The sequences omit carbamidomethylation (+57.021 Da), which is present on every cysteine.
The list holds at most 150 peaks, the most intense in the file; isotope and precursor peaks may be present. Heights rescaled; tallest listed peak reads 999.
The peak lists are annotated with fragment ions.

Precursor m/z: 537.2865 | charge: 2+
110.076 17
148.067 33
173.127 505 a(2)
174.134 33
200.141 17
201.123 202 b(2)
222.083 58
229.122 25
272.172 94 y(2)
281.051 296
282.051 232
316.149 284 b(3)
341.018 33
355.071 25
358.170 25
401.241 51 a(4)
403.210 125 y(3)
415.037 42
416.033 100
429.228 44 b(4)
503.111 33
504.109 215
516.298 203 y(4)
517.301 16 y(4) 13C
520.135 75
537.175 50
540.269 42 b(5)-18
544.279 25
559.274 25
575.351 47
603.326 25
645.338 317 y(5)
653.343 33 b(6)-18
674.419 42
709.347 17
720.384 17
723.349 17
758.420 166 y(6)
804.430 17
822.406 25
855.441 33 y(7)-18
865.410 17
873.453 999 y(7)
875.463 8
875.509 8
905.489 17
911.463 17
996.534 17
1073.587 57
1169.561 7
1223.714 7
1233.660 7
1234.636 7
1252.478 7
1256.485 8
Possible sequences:
1. SIDLELMPR, probability 99%
Formula: C46H80N12O15S
Monoisotopic mass: 1072.5587 Da
Intensity explained: 64%
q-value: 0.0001
Order not shown by the fragments: S1-I2, P8-R9

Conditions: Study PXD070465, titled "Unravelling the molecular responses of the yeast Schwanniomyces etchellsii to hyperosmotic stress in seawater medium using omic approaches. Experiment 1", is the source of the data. The peptides come from proteins digested with trypsin. Source instrument: TripleTOF 6600+.